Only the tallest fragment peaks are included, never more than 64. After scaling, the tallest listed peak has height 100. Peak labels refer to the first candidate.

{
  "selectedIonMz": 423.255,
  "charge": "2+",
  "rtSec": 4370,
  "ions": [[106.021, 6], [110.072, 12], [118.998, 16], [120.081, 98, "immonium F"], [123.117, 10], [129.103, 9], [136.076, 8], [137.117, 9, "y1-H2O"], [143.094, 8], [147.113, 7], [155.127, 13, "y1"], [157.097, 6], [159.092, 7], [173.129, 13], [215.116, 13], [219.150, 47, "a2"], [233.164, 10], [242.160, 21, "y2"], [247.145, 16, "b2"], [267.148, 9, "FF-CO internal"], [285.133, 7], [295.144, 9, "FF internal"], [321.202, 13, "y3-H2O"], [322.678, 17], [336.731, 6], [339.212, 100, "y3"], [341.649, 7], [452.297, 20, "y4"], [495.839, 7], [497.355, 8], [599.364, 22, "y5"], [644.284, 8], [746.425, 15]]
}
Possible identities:
1) VFFLPSK[Label:13C(6)15N(2)]	99%
Modifications: a heavy SILAC label on K7; Calculated monoisotopic mass: 844.4938 Da; Share of listed intensity explained: 65%; Bond coverage: 5 of 6; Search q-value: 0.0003; Measured neutral mass: 844.495 Da

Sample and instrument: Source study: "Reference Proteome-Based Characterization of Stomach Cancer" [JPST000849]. Sample organism: Homo sapiens. The sample: strain: SNU-1; material: cells; health: stomach cancer; fraction: fraction 7. Protease: trypsin. How were the spectra acquired? On Q Exactive, using HCD.